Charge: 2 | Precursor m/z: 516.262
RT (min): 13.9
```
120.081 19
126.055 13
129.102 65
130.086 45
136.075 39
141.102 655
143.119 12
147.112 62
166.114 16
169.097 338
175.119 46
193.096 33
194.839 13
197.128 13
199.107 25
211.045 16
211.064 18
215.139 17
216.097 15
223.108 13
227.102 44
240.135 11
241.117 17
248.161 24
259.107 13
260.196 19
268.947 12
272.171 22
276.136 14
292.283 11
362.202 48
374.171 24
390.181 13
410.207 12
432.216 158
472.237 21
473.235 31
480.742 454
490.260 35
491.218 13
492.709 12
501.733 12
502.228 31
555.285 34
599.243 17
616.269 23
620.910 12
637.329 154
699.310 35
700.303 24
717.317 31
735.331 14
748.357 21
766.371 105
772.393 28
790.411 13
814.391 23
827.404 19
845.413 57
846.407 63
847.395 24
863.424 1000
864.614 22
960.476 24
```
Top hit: APPEFQNTK [99%]
Modifications: none; Monoisotopic mass: 1030.5084 Da; Matched intensity: 82%; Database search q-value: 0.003; From protein: Oxygen-evolving enhancer protein 1-1, chloroplastic (PSBO1, P23321); Location: 154-162; Taxon: Arabidopsis thaliana; Cleavage: one end was not made by the enzyme
Fragment assignments: {"y_1": 147.112, "y_2": 248.161, "y_3": 362.202, "y_4": 490.260, "y_5": 637.329, "y_6": 766.371, "y_7": 863.424, "y_7 2+": 432.216, "y_8": 960.476, "y_8 2+": 480.742, "b_2": 169.097, "y_1-H2O": 129.102, "y_1-NH3": 130.086, "y_4-NH3": 473.235, "y_6-H2O": 748.357, "y_7-H2O": 845.413, "a_2": 141.102, "int. PE-CO": 199.107, "int. NT": 216.097, "int. PE": 227.102, "int. PEF": 374.171, "int. PEFQ": 502.228, "int. PEFQN": 616.269, "int. PEFQNT": 717.317, "imm(F)": 120.081}

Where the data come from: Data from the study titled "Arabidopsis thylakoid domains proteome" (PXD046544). Species: Arabidopsis thaliana. Sample details: strain: Col-0; genotype: wild type; material: thylakoid grana fraction. The proteins had been digested by trypsin. Data were collected with HCD fragmentation on Q Exactive.